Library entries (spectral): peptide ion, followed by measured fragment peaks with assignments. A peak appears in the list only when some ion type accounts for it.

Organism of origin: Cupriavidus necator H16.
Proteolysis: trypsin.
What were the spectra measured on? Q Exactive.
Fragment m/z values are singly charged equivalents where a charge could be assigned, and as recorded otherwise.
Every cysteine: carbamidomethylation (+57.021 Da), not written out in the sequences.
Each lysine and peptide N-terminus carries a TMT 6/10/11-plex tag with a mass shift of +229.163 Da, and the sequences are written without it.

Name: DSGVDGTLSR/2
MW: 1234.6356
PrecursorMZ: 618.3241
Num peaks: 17
112.0881 7 imm. R-17
158.0935 8 y1-17
175.1201 24 y1
230.1717 33 whole tag
245.1261 6 y2-17
345.1991 9 b1
489.2521 3 b3
533.3065 28 y5
588.3210 5 b4
703.3478 16 b5
760.3667 4 b6
804.4163 3 y8
843.4075 4 b7-18
861.4176 8 b7
891.4555 9 y9
974.4963 3 b8
1235.6455 100 p
Confidence: very high, 99%